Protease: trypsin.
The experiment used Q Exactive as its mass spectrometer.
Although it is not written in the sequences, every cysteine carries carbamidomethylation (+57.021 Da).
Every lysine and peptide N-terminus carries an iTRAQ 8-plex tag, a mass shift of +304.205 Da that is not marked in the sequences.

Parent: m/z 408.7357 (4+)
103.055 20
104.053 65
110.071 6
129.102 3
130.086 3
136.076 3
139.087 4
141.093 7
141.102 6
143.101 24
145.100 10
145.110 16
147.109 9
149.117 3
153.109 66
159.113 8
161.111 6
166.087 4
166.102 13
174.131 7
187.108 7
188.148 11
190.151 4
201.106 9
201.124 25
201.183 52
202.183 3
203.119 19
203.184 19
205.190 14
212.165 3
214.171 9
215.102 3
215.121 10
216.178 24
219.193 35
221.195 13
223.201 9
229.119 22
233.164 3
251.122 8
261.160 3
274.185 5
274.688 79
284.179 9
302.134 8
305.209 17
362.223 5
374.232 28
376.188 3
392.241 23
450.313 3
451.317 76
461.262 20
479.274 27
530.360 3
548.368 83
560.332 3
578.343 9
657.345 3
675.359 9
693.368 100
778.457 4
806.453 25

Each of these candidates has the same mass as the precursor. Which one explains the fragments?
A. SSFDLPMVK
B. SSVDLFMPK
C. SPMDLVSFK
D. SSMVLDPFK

B

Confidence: 0.99
Fragment matches: 104.053 immonium M; 159.113 int(SV-CO); 187.108 int(SV); 201.124 int(DL-CO); 215.102 int(VD); 229.119 int(DL); 233.164 int(LF-CO); 261.160 int(LF); 274.688 y2++; 302.134 int(SVD); 305.209 intact tag; 376.188 int(DLF); 392.241 b1; 451.317 y1; 461.262 b2-H2O; 479.274 b2; 530.360 y2-H2O; 548.368 y2; 560.332 b3-H2O; 578.343 b3; 675.359 b4-H2O; 693.368 b4; 778.457 a5; 806.453 b5